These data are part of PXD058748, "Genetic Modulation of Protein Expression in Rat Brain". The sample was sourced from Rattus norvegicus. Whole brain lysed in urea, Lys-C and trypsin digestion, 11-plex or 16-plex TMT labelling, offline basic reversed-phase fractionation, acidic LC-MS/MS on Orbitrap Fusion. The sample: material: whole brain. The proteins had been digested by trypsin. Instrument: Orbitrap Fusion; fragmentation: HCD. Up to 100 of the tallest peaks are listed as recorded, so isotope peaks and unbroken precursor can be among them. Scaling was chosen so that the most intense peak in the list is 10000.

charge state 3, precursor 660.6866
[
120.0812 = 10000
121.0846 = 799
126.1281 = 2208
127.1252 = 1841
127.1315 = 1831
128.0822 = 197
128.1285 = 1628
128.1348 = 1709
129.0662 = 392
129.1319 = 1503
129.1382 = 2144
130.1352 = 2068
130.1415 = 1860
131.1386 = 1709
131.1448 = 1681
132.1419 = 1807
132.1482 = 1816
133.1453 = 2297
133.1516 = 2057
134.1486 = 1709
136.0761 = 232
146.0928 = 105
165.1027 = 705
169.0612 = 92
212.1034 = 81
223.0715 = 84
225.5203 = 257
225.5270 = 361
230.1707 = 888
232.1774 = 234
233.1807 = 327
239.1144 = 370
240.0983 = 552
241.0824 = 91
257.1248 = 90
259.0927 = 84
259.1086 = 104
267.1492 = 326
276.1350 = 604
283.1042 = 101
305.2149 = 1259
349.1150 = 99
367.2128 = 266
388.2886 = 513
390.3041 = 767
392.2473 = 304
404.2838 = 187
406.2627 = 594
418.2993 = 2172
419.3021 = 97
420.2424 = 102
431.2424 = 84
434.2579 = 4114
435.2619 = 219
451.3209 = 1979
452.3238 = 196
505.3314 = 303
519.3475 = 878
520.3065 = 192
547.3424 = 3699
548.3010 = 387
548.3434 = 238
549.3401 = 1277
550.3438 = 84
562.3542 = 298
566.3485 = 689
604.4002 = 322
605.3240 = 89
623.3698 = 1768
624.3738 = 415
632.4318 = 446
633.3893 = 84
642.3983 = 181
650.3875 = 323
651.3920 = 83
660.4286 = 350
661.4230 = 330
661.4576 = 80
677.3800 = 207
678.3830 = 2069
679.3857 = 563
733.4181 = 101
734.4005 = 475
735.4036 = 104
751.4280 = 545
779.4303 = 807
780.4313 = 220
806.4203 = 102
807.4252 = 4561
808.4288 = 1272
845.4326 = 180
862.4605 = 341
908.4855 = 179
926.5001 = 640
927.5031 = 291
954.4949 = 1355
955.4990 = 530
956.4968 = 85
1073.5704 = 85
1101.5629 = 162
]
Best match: [TMTpro]-IMEEFFQQGDK[TMTpro]
Conf.: 0.99
Next best: n/a
Chemical formula: C77[13C]14H140N16[15N]4O26S; Monoisotopic mass: 1979.0319 Da; Intensity explained: 77%; Bond coverage: 10 of 10; Protein: 3',5'-cyclic-AMP phosphodiesterase 4B (Pde4b, P14646); Species: Rattus norvegicus; Measured neutral mass: 1979.038 Da; Order not shown by the fragments: none
Marked peaks: y1 = 451.3209, y2 = 566.3485, y3 = 623.3698, y4 = 751.4280, b1 = 418.2993, b2 = 549.3401, b3 = 678.3830, b4 = 807.4252, b5 = 954.4949, b6 = 1101.5629, y4-18 = 733.4181, y4-17 = 734.4005, y4-18(2+) = 367.2128, y5-17 = 862.4605, y5-18(2+) = 431.2424, a1 = 390.3041, a3 = 650.3875, a4 = 779.4303, a5 = 926.5001, a6 = 1073.5704, int. EE-18 = 241.0824, int. QQ = 257.1248, int. EE = 259.0927, int. FQ = 276.1350, immonium F = 120.0812, whole tag = 305.2149, tag reporter = 126.1281, tag reporter = 127.1252, tag reporter = 127.1315, tag reporter = 128.1285, tag reporter = 128.1348, tag reporter = 129.1319, tag reporter = 129.1382, tag reporter = 130.1352, tag reporter = 130.1415, tag reporter = 131.1386, tag reporter = 131.1448, tag reporter = 132.1419, tag reporter = 132.1482, tag reporter = 133.1453, tag reporter = 133.1516, tag reporter = 134.1486, immonium F 13C = 121.0846, b1 13C = 419.3021, y1 13C = 452.3238, b2 13C = 550.3438, y3 13C = 624.3738, a3 13C = 651.3920, b3 13C = 679.3857, y4-17 13C = 735.4036, a4 13C = 780.4313, b4 13C = 808.4288, a5 13C = 927.5031, b5 13C = 955.4990, b5 13C2 = 956.4968